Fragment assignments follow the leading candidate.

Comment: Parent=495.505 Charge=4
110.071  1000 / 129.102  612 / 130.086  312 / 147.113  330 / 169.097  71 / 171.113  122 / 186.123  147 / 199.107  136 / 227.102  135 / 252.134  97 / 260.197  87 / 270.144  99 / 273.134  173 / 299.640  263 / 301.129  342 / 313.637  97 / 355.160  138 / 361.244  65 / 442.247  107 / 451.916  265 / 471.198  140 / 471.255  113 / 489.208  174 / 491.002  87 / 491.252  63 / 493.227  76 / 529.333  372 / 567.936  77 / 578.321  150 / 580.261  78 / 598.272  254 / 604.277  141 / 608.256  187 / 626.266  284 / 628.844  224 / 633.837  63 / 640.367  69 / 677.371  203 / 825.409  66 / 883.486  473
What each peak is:
147.113 → y1 +K
260.197 → y2 +L
361.244 → y3 +T
529.333 → y5 +PA
883.486 → y8 +PEQ
442.247 → y8^2
578.321 → y11^2 +SGK
628.844 → y12^2 +T
677.371 → y13^2 +P
451.916 → y13^3
301.129 → b2 +HY
489.208 → b4 +TS
626.266 → b5 +H
313.637 → b5^2
129.102 → y1-H2O
130.086 → y1-NH3
640.367 → y6-NH3
471.198 → b4-H2O
608.256 → b5-H2O
273.134 → a2
598.272 → a5
491.002 → prec-H2O^4
491.252 → prec-NH3^4
169.097 → PA internal
171.113 → PT-CO internal
186.123 → GK internal
199.107 → PT internal
227.102 → PE internal
252.134 → PAT-H2O internal
270.144 → PAT internal
355.160 → PEQ internal
471.255 → PTSGK internal
110.071 → imm. H
Candidate peptides:
#1 HYTSHPTSGKPEQPATLK [0.99]
Modified residues: none; Theoretical neutral mass: 1977.9908 Da; Matched intensity: 90%; Bond coverage: 10 of 17; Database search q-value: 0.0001; Taxon: Homo sapiens; Neutral mass: 1977.991 Da

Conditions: Material from Homo sapiens was analysed. Conditions of this sample: material: right atrium biopsy; clinical group: mitral valve regurgitation; fraction: 2. The protein sample was treated with trypsin for digestion. Instrument = Q Exactive; fragmentation = HCD.